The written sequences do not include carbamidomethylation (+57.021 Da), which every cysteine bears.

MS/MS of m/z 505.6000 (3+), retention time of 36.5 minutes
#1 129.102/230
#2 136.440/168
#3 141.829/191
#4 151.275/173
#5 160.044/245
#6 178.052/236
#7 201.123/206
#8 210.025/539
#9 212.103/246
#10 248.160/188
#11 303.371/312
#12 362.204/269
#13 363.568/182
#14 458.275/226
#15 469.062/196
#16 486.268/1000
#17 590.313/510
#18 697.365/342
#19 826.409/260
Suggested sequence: RDTLPNEVDLNTK, probability 99%
Mods: none; Molecular formula: C63H107N19O24; Monoisotopic mass: 1513.7736 Da; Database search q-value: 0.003; Neutral mass: 1513.778 Da
Annotation:
248.160 → y2
362.204 → y3
590.313 → y5
486.268 → b4
697.365 → b6
826.409 → b7
129.102 → y1-18
458.275 → a4
212.103 → internal PN

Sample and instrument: Protease: trypsin. Peptides were fragmented with HCD and the spectra were recorded on Q Exactive.